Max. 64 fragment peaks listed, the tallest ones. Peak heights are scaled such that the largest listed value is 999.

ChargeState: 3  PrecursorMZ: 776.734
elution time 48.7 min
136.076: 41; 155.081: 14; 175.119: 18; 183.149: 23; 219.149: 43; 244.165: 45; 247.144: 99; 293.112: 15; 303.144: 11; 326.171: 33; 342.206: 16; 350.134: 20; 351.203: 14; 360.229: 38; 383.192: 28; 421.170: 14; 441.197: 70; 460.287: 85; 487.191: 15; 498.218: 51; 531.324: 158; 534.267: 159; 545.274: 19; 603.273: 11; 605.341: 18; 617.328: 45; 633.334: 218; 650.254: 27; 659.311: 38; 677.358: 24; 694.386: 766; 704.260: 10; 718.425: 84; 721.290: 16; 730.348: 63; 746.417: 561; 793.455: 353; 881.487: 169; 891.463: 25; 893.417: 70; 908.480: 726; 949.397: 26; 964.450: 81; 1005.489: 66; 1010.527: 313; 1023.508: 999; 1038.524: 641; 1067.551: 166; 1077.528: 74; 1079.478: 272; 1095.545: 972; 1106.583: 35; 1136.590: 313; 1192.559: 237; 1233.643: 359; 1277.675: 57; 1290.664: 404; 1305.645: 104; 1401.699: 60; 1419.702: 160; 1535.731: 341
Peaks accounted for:
- 175.119: y(1) +R
- 460.287: y(4) +TAI
- 531.324: y(5) +A
- 694.386: y(6) +Y
- 793.455: y(7) +V
- 908.480: y(8) +D
- 1023.508: y(9) +D
- 1136.590: y(10) +L
- 1233.643: y(11) +P
- 617.328: y(11)++
- 1290.664: y(12) +G
- 1419.702: y(13) +E
- 534.267: b(4)
- 633.334: b(5) +V
- 746.417: b(6) +L
- 1038.524: b(8) +YE
- 1095.545: b(9) +G
- 1535.731: b(13)
- 677.358: y(6)-NH3
- 1005.489: y(9)-H2O
- 1401.699: y(13)-H2O
- 303.144: b(2)-NH3
- 891.463: b(7)-H2O
- 605.341: a(5)
- 718.425: a(6)
- 1010.527: a(8)
- 1067.551: a(9)
- 155.081: internal-GP
- 293.112: internal-YE
- 326.171: internal-PLD
- 350.134: internal-YEG
- 383.192: internal-GPLD
- 441.197: internal-PLDD
- 136.076: imm. Y
Candidates:
- YRVDVLYEGPLDDVYATAIR (very high)
Molecular formula: C106H162N26O33
Share of listed intensity explained: 83%
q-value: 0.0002
Source protein: Elongation factor Tu, chloroplastic (PPAR00522_LOCUS3207, A0A6U0UDS7)
Protein positions: 351-370
Order not shown by the fragments: Y1-D4, T17-I19

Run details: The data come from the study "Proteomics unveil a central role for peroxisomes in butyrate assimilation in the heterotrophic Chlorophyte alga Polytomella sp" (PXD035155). The sample was sourced from Polytomella sp. SAG 198.80. The sample: strain: SAG 198.80; material: cells; medium: HAP medium with acetate (1 gC/L); time: exponential growth phase. The peptides come from proteins digested with trypsin. Source instrument: Q Exactive HF.